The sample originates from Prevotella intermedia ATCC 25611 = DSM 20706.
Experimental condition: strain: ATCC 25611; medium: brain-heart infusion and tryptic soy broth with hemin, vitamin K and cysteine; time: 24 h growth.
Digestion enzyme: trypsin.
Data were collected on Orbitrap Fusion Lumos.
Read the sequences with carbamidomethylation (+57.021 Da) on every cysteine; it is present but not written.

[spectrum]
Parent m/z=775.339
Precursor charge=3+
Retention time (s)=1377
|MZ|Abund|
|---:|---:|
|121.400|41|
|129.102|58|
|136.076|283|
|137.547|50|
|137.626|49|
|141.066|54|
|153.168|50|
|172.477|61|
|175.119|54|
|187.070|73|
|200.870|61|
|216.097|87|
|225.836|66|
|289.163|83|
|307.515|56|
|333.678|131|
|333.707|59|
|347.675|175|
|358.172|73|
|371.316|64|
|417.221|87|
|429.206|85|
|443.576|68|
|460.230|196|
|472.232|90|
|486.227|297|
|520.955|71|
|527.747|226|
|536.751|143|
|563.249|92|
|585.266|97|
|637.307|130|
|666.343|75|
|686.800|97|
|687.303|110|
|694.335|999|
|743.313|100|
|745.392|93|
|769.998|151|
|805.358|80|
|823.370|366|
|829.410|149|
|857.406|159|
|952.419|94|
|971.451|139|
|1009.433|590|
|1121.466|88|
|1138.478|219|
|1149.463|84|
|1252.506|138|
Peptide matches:
* (+26.02)-GGYRPHYNTNEGEEGGYQNR (confidence 0.85)
* other (confidence 0.15)
Bond coverage: 14 of 19
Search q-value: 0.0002
Order taken from the database: G1-G2, Y3-R4, P5-H6, E14-G15, G16-Y17
Marked peaks:
175.119  y1
289.163  y2
417.221  y3
637.307  y5
823.370  y7
952.419  y8
1009.433  y9
1138.478  y10
1252.506  y11
141.066  b2
460.230  b4
694.335  b6
347.675  b6^2+
857.406  b7
429.206  b7^2+
971.451  b8
486.227  b8^2+
536.751  b9^2+
686.800  b12^2+
805.358  y7-H2O
527.747  b9-H2O^2+
585.266  b10-NH3^2+
666.343  a6
829.410  a7
187.070  int(EG)
216.097  int(NT)
136.076  Imm-Y
687.303  b12^2+ isotope